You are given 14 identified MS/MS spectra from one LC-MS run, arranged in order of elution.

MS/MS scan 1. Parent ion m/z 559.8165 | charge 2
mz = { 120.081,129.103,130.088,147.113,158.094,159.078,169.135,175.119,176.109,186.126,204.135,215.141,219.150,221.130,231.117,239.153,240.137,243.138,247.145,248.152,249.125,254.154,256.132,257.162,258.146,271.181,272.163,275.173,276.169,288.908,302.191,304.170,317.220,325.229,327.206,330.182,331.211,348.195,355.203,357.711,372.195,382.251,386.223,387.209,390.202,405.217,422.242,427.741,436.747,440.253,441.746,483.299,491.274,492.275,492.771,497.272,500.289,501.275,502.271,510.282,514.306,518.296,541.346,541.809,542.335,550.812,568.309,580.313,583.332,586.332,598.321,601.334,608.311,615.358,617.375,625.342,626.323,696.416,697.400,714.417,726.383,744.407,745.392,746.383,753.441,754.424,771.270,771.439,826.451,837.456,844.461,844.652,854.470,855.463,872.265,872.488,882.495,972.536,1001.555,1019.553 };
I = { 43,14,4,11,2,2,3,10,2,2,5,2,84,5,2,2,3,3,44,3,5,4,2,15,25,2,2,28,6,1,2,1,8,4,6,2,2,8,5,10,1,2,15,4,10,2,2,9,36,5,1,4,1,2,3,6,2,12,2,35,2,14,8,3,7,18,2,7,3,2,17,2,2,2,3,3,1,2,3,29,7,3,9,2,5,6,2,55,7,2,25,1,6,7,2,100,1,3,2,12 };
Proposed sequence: VFTGPVKDQK, high
Precursor error: +4.7 ppm
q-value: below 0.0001
Taxon: Nitratidesulfovibrio vulgaris
Precursor neutral mass: 1117.618 Da
Peak identities:
imm. F: 120.081
y1-H2O: 129.103
y1-NH3: 130.088
y1: 147.113
internal TG: 159.078
a2: 219.150
internal FT-CO: 221.130
b2: 247.145
internal FT: 249.125
internal TGP: 256.132
y2-H2O: 257.162
y2-NH3: 258.146
y2: 275.173
b3-H2O: 330.182
b3: 348.195
y6 2+: 357.711
y7 2+: 386.223
b4-H2O: 387.209
y3: 390.202
b4: 405.217
y8-H2O 2+: 427.741
y8 2+: 436.747
internal PVKD: 440.253
y4-H2O: 500.289
b5: 502.271
y9 2+: 510.282
y4: 518.296
precursor-H2O 2+: 550.812
internal PVKDQ: 568.309
b6-H2O: 583.332
b6: 601.334
y6: 714.417
y7: 771.439
b8-H2O: 826.451
b8: 844.461
y8-H2O: 854.470
y8-NH3: 855.463
y8: 872.488
y9-H2O: 1001.555
y9: 1019.553

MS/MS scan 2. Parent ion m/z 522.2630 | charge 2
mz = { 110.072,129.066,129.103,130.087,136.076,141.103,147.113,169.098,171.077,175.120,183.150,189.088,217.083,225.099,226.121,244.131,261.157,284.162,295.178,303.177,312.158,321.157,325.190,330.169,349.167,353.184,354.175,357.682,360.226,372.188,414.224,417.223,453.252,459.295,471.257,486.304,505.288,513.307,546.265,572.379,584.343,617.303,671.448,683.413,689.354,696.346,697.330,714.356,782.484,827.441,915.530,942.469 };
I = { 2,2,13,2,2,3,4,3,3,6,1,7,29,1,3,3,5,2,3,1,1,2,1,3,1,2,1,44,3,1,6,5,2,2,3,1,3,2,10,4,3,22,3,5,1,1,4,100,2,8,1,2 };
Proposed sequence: TDLPAENQR, high
Precursor error: +6.8 ppm
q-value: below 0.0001
Taxon: Nitratidesulfovibrio vulgaris
Precursor neutral mass: 1042.511 Da
Peak identities:
internal PA-CO: 141.103
internal PA: 169.098
y1: 175.120
a2: 189.088
b2: 217.083
y2: 303.177
b3-H2O: 312.158
b3: 330.169
y6-NH3 2+: 349.167
y6 2+: 357.682
y7 2+: 414.224
y3: 417.223
y4: 546.265
y5: 617.303
y6-H2O: 696.346
y6-NH3: 697.330
y6: 714.356
y7: 827.441
y8: 942.469

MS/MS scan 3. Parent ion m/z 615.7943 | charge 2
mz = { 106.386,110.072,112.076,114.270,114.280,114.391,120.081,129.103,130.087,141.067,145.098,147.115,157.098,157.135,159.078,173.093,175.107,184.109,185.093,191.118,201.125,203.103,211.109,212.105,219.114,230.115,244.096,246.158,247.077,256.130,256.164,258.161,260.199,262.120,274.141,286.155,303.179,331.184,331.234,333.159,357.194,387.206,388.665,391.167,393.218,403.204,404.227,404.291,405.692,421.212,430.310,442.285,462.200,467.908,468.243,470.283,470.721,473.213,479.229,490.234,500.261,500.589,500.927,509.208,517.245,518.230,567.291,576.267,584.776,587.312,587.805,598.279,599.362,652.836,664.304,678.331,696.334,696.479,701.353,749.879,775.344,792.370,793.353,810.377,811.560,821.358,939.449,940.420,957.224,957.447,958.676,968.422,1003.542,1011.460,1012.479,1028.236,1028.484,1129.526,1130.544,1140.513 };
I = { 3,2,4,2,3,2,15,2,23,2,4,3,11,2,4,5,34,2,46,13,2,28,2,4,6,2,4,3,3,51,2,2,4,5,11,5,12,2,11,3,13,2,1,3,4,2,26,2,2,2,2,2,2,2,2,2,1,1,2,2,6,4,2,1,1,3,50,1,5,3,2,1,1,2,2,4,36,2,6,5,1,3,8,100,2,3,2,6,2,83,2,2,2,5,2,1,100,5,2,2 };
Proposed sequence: TTAFNEYTGAR, high
Precursor error: +5.2 ppm
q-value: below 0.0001
Taxon: Nitratidesulfovibrio vulgaris
Precursor neutral mass: 1229.574 Da
Peak identities:
imm. F: 120.081
internal TG-H2O: 141.067
internal TA-CO: 145.098
internal TG: 159.078
internal TA: 173.093
a2: 175.107
b2-H2O: 185.093
internal AF-CO: 191.118
b2: 203.103
internal TGA-H2O: 212.105
internal AF: 219.114
internal TGA: 230.115
internal NE: 244.096
y2: 246.158
b3-H2O: 256.130
internal FN: 262.120
b3: 274.141
y3-NH3: 286.155
y3: 303.179
internal AFN: 333.159
y4: 404.227
y7 2+: 405.692
b4: 421.212
internal AFNE: 462.200
y8 2+: 479.229
b5-H2O: 517.245
b5-NH3: 518.230
y5: 567.291
y6: 696.334
y7-H2O: 792.370
y7-NH3: 793.353
y7: 810.377
y8-NH3: 940.420
y8: 957.447
y9-NH3: 1011.460
y9: 1028.484
y10: 1129.526

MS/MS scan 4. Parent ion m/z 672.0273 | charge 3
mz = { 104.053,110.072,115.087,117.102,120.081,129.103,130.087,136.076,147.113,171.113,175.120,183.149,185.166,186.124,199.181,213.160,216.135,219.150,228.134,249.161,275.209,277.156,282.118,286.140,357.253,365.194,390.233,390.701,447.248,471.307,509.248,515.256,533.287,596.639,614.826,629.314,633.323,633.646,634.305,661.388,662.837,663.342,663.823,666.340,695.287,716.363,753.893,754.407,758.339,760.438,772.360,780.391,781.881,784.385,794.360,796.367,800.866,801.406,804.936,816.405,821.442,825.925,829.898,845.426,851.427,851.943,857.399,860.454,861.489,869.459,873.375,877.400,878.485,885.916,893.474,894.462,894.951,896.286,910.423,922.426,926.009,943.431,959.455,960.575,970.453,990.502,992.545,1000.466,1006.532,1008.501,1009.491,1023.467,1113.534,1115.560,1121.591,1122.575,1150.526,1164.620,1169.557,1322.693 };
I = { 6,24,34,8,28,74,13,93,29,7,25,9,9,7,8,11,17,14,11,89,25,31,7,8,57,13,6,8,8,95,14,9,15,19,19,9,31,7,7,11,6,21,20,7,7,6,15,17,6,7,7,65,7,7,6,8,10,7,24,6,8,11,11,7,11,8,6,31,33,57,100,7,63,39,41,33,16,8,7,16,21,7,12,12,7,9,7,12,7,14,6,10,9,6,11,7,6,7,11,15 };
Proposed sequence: YLETGKGTGTLLFNEDKK, high
Precursor error: +9.0 ppm
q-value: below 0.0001
Taxon: Methanococcus maripaludis
Precursor neutral mass: 2013.060 Da
Peak identities:
imm. F: 120.081
y1-H2O: 129.103
y1-NH3: 130.087
imm. Y: 136.076
y1: 147.113
a2: 249.161
y2: 275.209
b2: 277.156
y3: 390.233
y6 2+: 390.701
y7 2+: 447.248
y5: 633.323
precursor-NH3 3+: 666.340
y14 2+: 754.407
y6: 780.391
y15 2+: 804.936
y16-H2O 2+: 860.454
y16 2+: 869.459
y7: 893.474
y17 2+: 926.009
b10-H2O: 990.502
b10: 1008.501
b11: 1121.591
y10: 1164.620
y12: 1322.693

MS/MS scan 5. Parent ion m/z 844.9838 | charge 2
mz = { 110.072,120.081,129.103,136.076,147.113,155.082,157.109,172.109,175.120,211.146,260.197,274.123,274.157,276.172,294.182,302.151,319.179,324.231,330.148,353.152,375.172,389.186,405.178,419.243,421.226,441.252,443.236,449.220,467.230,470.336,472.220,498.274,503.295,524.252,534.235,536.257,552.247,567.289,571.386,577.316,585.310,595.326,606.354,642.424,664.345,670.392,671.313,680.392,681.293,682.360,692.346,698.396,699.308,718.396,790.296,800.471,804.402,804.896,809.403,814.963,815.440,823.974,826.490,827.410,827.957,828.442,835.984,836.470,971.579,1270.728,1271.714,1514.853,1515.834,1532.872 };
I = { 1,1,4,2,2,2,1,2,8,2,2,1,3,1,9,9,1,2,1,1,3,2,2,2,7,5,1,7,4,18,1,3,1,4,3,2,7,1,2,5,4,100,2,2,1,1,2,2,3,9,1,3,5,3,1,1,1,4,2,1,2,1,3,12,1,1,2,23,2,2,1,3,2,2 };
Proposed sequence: RVYPVKVEGMLIER, fairly high
Precursor error: +5.1 ppm
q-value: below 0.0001
Taxon: Methanococcus maripaludis
Precursor neutral mass: 1687.953 Da
Peak identities:
imm. Y: 136.076
y1-H2O: 157.109
y1: 175.120
b3: 419.243
y6: 718.396
precursor-H2O 2+: 835.984
precursor-NH3 2+: 836.470
b8: 971.579
y11: 1270.728
b13: 1514.853
y13-NH3: 1515.834
y13: 1532.872

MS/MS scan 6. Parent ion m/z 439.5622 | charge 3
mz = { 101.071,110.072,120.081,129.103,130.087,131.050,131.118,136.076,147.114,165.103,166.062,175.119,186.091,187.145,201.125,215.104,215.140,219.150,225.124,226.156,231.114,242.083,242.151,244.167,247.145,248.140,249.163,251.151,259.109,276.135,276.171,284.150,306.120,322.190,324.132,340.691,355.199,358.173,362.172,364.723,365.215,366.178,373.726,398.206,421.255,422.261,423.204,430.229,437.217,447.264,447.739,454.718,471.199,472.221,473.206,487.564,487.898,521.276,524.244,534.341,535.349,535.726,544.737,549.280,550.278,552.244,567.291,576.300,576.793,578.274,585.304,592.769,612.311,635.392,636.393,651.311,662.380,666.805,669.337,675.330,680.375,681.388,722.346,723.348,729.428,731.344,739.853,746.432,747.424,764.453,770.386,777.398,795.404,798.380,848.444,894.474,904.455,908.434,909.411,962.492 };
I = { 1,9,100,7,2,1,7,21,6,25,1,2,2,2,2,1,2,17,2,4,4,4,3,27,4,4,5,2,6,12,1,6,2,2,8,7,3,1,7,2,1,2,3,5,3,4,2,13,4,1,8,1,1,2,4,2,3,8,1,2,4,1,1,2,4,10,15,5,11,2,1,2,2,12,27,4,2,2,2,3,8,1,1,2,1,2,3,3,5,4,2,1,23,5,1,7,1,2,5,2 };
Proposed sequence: FQFVDIHGEPK, high
Precursor error: +6.6 ppm
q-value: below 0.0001
Taxon: Methanococcus maripaludis
Precursor neutral mass: 1315.665 Da
Peak identities:
imm. Q: 101.071
imm. H: 110.072
imm. F: 120.081
y1-H2O: 129.103
y1-NH3: 130.087
y1: 147.114
internal VD: 215.104
internal FV-CO: 219.150
y2-H2O: 226.156
y2: 244.167
internal FV: 247.145
a2: 248.140
internal IH: 251.151
b2-NH3: 259.109
b2: 276.135
y5 2+: 284.150
internal HGE-H2O: 306.120
internal HGE: 324.132
y6 2+: 340.691
y3-H2O: 355.199
internal FVD: 362.172
internal DIH: 366.178
y7 2+: 398.206
b3: 423.204
y4: 430.229
internal IHGE: 437.217
y8 2+: 447.739
y9 2+: 521.276
y5-H2O: 549.280
y5: 567.291
y10-H2O 2+: 576.300
y10-NH3 2+: 576.793
y10 2+: 585.304
y6: 680.375
y7-H2O: 777.398
y7: 795.404
y8: 894.474

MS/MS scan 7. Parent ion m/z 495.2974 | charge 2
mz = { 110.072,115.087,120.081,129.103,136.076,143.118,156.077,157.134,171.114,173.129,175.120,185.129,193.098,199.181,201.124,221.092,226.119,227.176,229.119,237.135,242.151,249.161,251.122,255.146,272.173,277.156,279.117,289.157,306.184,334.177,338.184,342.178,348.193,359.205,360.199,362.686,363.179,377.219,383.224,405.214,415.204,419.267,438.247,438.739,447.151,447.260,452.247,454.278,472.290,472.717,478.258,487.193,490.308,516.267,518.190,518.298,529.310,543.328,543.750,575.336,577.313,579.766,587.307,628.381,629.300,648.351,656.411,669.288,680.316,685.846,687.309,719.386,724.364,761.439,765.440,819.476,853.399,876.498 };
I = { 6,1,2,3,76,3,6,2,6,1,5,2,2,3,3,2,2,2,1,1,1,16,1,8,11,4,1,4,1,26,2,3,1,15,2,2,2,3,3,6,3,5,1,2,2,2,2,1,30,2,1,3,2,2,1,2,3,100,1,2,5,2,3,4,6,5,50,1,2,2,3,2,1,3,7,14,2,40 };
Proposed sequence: LGYIALSPR, high
Precursor error: +9.8 ppm
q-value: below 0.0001
Taxon: Nitratidesulfovibrio vulgaris
Precursor neutral mass: 988.580 Da
Peak identities:
imm. Y: 136.076
a2: 143.118
internal IA-CO: 157.134
b2: 171.114
internal LS-CO: 173.129
y1: 175.120
internal IA: 185.129
internal GY-CO: 193.098
internal LS: 201.124
internal GY: 221.092
internal YI-CO: 249.161
y2-NH3: 255.146
y2: 272.173
internal YI: 277.156
a3: 306.184
b3: 334.177
y3-NH3: 342.178
internal YIA: 348.193
y3: 359.205
internal GYIA: 405.214
a4: 419.267
b4: 447.260
y4-H2O: 454.278
y4: 472.290
a5: 490.308
b5: 518.298
y5: 543.328
y6: 656.411
y7: 819.476
y8: 876.498

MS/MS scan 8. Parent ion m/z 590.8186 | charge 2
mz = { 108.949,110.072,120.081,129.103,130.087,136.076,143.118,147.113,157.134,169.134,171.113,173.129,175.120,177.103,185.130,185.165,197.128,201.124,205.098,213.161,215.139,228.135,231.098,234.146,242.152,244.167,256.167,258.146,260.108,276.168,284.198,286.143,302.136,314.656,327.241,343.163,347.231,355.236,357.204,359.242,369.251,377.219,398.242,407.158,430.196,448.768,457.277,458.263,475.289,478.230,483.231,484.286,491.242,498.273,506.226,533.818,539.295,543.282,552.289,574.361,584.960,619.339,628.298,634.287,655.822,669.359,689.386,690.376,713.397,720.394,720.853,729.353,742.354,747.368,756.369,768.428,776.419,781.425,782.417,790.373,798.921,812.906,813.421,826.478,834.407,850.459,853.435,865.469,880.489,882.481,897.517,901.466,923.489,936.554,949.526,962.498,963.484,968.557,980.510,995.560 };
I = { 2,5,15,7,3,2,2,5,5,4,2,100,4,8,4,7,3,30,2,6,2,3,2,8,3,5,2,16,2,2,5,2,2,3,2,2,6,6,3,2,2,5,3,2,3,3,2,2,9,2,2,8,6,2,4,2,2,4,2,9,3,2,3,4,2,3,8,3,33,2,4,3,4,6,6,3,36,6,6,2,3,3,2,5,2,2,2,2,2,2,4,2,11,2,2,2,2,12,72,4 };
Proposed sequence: SLGFSDVQISK, high
Precursor error: +7.7 ppm
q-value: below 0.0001
Taxon: Methanococcus maripaludis
Precursor neutral mass: 1179.623 Da
Peak identities:
imm. F: 120.081
y1-H2O: 129.103
y1-NH3: 130.087
internal LG-CO: 143.118
y1: 147.113
internal LG: 171.113
a2: 173.129
internal GF-CO: 177.103
b2: 201.124
internal GF: 205.098
internal VQ: 228.135
y2: 234.146
internal QI: 242.152
b3: 258.146
internal SDV: 302.136
internal DVQ: 343.163
y3: 347.231
internal GFSD: 407.158
internal SDVQ: 430.196
y4-H2O: 457.277
y4-NH3: 458.263
y4: 475.289
y5: 574.361
y6: 689.386
y7: 776.419
b8: 834.407
y8: 923.489
y9-H2O: 962.498
y9-NH3: 963.484
y9: 980.510
Likely co-fragmented peptide: ALNLVDGVPGPK, 2+, precursor 590.34. Ions: b2 185.130, y2 244.167, y4 398.242, y7 669.359, y8 768.428, y10 995.560

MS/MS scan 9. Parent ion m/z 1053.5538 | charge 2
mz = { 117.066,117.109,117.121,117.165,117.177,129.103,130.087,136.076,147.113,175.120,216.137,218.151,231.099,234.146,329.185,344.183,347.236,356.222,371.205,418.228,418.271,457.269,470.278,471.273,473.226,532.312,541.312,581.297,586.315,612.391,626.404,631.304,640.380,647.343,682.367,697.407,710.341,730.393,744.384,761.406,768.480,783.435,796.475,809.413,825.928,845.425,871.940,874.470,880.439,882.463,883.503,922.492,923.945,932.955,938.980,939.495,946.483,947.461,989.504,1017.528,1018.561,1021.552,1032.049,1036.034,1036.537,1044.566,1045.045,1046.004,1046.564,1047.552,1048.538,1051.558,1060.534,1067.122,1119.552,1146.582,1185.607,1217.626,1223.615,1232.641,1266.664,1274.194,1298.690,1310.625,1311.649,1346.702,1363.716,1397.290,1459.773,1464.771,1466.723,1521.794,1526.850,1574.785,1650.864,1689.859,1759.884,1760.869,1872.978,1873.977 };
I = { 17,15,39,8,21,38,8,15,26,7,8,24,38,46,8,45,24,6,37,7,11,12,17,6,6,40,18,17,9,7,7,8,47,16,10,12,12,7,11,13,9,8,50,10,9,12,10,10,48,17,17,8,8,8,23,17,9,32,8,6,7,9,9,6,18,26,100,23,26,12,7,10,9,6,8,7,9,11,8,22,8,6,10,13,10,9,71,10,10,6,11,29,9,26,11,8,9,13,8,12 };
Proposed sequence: RVDVAVGVSYGENLDNALSK, high
Precursor error: +8.4 ppm
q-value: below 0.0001
Taxon: Methanococcus maripaludis
Precursor neutral mass: 2105.093 Da
Peak identities:
y1-H2O: 129.103
y1-NH3: 130.087
imm. Y: 136.076
y1: 147.113
y2-H2O: 216.137
y2: 234.146
y3: 347.236
b3: 371.205
y4: 418.271
b4: 470.278
y5: 532.312
b5: 541.312
a6: 612.391
b6: 640.380
y6: 647.343
b7: 697.407
b14 2+: 730.393
a8: 768.480
b8: 796.475
b17-NH3 2+: 871.940
y8: 874.470
b17 2+: 880.439
b9: 883.503
precursor-H2O 2+: 1044.566
precursor-NH3 2+: 1045.045
b10: 1046.564
y10: 1060.534
y11: 1223.615
b12: 1232.641
y12: 1310.625
b13: 1346.702
b14: 1459.773
y14: 1466.723
b15: 1574.785
b17: 1759.884
b18: 1872.978
b18 M+1: 1873.977

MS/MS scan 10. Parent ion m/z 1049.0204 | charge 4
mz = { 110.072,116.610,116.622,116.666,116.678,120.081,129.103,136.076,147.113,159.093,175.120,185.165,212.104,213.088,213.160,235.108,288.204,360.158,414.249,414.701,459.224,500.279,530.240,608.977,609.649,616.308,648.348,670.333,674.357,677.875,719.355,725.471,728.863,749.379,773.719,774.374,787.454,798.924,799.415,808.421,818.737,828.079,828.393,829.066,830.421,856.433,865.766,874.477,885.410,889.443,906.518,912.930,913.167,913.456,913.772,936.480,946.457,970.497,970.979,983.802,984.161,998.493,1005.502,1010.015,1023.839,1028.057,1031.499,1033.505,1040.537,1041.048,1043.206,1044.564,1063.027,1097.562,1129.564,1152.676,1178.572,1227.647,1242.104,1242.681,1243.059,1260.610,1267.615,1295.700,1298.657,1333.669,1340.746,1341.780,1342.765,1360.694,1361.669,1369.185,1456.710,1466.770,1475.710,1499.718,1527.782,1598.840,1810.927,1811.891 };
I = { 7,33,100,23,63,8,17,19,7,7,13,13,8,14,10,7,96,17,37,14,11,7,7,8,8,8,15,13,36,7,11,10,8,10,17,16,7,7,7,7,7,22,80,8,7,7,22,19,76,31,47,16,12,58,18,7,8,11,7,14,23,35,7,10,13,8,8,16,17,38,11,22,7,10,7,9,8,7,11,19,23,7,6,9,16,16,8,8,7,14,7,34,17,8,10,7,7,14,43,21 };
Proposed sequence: LRELMHLGNMMHSHALHFYYLAAPDFVLGPDSDPAAR, fairly high
Precursor error: +6.9 ppm
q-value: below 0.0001
Taxon: Methanococcus maripaludis
Precursor neutral mass: 4192.052 Da
Peak identities:
imm. H: 110.072
imm. F: 120.081
imm. Y: 136.076
y1: 175.120
internal PDF: 360.158
y4: 414.249
y8 2+: 414.701
internal PDFV: 459.224
y6: 616.308
b17 3+: 670.333
b18 3+: 719.355
y14 2+: 728.863
b19 3+: 773.719
b20 3+: 828.079
y8: 828.393
y17 2+: 856.433
b21 3+: 865.766
y9: 885.410
b22 3+: 889.443
b16 2+: 936.480
b25 3+: 983.802
y10: 998.493
y11: 1097.562
b10-NH3: 1178.572
b33 3+: 1260.610
b22 2+: 1333.669
b23 2+: 1369.185
y14: 1456.710
y27 2+: 1499.718
y15: 1527.782

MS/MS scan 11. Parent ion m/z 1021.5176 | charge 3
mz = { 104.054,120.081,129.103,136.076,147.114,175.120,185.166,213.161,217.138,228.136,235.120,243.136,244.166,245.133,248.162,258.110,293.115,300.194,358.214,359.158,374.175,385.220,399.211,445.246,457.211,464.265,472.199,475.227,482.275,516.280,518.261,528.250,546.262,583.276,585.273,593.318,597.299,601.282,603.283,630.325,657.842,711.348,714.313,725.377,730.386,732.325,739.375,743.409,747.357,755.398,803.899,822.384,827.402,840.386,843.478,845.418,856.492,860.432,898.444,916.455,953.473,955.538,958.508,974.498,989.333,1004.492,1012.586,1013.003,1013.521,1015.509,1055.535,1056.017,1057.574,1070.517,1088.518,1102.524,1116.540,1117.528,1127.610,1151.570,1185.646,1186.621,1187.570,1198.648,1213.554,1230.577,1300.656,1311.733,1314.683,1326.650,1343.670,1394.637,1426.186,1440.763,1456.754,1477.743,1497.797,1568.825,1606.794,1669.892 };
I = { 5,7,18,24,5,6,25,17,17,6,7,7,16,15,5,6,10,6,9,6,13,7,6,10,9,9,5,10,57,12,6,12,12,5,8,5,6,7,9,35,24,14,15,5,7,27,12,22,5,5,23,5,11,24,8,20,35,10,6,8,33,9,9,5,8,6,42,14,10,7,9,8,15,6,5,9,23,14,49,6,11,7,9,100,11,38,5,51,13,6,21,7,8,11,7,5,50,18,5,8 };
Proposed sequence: IVSMGNKIDVQEYELLNYLENDPHTK, high
Precursor error: +7.9 ppm
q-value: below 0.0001
Taxon: Methanococcus maripaludis
Precursor neutral mass: 3061.531 Da
Peak identities:
imm. M: 104.054
y1-H2O: 129.103
imm. Y: 136.076
y1: 147.114
a2: 185.166
b2: 213.161
y2: 248.162
b3: 300.194
y3: 385.220
y4-H2O: 464.265
y4: 482.275
b6-NH3: 585.273
b11 2+: 593.318
y5: 597.299
b12 2+: 657.842
y6: 711.348
b7: 730.386
b13 2+: 739.375
b14 2+: 803.899
y7-H2O: 822.384
y7: 840.386
b8: 843.478
b15 2+: 860.432
y8: 953.473
b9: 958.508
precursor-H2O 3+: 1015.509
b18 2+: 1055.535
b10: 1057.574
y9: 1116.540
b11: 1185.646
y10-NH3: 1213.554
y10: 1230.577
b12: 1314.683
y11-NH3: 1326.650
y11: 1343.670
y12: 1456.754
b13: 1477.743
b14: 1606.794
Likely co-fragmented peptide: MLETAGEIADGVLINASNPK, 2+, precursor 1022.03. Ions: y2 244.166, b2 245.133, b3 374.175, y4 445.246, b4 475.227, y5 516.280, b5 546.262, b6 603.283, y6 630.325, b7 732.325, y7 743.409, b8 845.418, y8 856.492, b9 916.455, y10 1012.586, y11 1127.610, b12 1187.570, y12 1198.648, b13 1300.656, y13 1311.733, y15 1497.797, y17 1669.892

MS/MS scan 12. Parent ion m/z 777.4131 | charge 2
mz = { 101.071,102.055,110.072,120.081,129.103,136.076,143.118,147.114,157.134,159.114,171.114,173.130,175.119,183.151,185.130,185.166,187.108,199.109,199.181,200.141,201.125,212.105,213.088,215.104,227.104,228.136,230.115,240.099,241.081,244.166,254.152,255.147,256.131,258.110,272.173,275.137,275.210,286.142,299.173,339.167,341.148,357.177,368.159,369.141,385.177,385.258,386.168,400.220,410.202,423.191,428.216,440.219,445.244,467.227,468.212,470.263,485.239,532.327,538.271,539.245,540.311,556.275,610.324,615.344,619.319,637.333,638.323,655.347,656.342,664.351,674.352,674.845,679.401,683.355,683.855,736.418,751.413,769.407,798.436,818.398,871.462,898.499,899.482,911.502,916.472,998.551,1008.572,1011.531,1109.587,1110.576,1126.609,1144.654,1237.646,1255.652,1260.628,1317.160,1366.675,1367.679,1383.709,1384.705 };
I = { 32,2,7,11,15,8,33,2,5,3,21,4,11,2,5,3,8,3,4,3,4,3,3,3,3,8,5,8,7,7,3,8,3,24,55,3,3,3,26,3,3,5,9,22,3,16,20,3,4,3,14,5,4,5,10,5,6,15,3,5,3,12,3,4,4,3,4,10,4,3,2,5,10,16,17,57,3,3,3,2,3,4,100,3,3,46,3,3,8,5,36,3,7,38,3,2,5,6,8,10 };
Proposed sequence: AVQEQVYGFFIPR, high
Precursor error: +5.0 ppm
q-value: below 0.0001
Taxon: Nitratidesulfovibrio vulgaris
Precursor neutral mass: 1552.812 Da
Peak identities:
imm. Q: 101.071
imm. E: 102.055
imm. F: 120.081
imm. Y: 136.076
a2: 143.118
b2: 171.114
y1: 175.119
internal VQ-CO: 200.141
internal VQ: 228.136
internal QE-CO: 230.115
internal QE-H2O: 240.099
y2-NH3: 255.147
internal QE: 258.110
y2: 272.173
b3: 299.173
internal VQE-H2O: 339.167
internal VQE: 357.177
internal QEQ-H2O: 368.159
y3: 385.258
internal QEQ: 386.168
a4: 400.220
b4-H2O: 410.202
b4: 428.216
internal VQEQ: 485.239
y4: 532.327
b5-NH3: 539.245
b5: 556.275
y10-H2O 2+: 619.319
b6-H2O: 637.333
b6-NH3: 638.323
b6: 655.347
y5: 679.401
y11-H2O 2+: 683.355
y11-H2O 2+ M+1: 683.855
y6: 736.418
y7: 899.482
y8: 998.551
y9-NH3: 1109.587
y9: 1126.609
y10-H2O: 1237.646
y10: 1255.652
y11-NH3: 1366.675
y11-NH3 M+1: 1367.679
y11: 1383.709
y11 M+1: 1384.705

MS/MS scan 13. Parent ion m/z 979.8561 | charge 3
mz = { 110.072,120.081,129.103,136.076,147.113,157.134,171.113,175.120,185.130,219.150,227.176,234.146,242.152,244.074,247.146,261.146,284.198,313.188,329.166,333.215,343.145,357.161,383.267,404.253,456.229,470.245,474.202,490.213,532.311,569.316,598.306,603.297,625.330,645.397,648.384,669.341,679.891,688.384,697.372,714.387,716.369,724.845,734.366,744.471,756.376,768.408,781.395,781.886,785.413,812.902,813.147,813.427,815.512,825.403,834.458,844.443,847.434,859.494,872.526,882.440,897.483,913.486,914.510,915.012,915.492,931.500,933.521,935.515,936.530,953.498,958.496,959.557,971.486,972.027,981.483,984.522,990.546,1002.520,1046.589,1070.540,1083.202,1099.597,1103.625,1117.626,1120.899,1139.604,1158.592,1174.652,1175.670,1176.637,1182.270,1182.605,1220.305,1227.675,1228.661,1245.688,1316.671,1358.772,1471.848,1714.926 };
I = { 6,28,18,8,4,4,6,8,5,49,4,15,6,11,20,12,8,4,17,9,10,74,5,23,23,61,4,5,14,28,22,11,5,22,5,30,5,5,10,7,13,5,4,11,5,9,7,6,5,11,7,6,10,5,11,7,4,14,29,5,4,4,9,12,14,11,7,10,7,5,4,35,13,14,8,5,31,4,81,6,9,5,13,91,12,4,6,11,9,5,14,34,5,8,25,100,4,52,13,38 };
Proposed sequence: AVLVLGHM[+15.9949]NPDTDSIIAAIGVADLMTKR, fairly high
Precursor error: +0.0 ppm
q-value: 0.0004
Taxon: Nitratidesulfovibrio vulgaris
Precursor neutral mass: 2936.546 Da
Peak identities:
imm. H: 110.072
b2: 171.113
y1: 175.120
internal AIG: 242.152
b3: 284.198
internal AAIG: 313.188
b4: 383.267
y5: 648.384
y13 2+: 679.891
b14-H2O 2+: 724.845
b15-H2O 2+: 781.395
b15-NH3 2+: 781.886
y7: 834.458
b17 2+: 882.440
y8-H2O: 915.492
y8: 933.521
y9: 990.546
b11-CH4SO: 1099.597
y10: 1103.625
y11: 1174.652
y12-H2O: 1227.675
y12-NH3: 1228.661
y12: 1245.688
y13: 1358.772
y14: 1471.848

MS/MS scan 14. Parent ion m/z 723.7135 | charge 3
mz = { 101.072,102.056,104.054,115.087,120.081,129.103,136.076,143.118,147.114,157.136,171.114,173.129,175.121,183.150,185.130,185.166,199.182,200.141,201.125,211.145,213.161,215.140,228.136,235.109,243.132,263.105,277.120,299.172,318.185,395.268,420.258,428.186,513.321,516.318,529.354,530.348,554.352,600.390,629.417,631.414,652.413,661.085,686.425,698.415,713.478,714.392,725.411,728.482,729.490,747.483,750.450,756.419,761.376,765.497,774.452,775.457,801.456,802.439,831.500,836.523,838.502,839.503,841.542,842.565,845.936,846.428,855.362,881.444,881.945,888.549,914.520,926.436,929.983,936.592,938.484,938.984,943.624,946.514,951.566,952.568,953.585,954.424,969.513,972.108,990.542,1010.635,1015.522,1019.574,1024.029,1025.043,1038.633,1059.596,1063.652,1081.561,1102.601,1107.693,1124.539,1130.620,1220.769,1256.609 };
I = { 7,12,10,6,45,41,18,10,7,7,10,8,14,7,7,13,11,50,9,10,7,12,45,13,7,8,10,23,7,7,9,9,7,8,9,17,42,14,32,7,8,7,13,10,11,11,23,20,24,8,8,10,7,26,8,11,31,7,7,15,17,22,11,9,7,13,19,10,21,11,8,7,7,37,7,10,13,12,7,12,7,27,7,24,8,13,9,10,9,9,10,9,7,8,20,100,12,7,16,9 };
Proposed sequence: YYRDEQVIGMIDGILNAAK, fairly high
Precursor error: +11.6 ppm
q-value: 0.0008
Taxon: Methanococcus maripaludis
Precursor neutral mass: 2168.119 Da
Peak identities:
imm. Q: 101.072
imm. E: 102.056
imm. M: 104.054
y1-H2O: 129.103
imm. Y: 136.076
y1: 147.114
y2-H2O: 200.141
y2-NH3: 201.125
b6 2+: 428.186
y5: 516.318
y7: 686.425
y8: 801.456
b6: 855.362
y9: 914.520
a7: 926.436
b7: 954.424
y11: 1102.601
b9: 1124.539
Likely co-fragmented peptide: NIAPLIAEKLPPSLLALLQR, 3+, precursor 724.12. Ions: y1 175.121, b2 228.136, b3 299.172, y9 1010.635, b10 1063.652, y10 1107.693, y11 1220.769

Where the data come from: The study covers Nitratidesulfovibrio vulgaris str. Hildenborough and Methanococcus maripaludis S2. Experimental condition: material: whole cells; medium: CCMA medium, anaerobic, 37 °C; time: stationary phase. The proteins were cleaved with trypsin. MS instrument: Orbitrap Exploris 480 | fragmentation: HCD.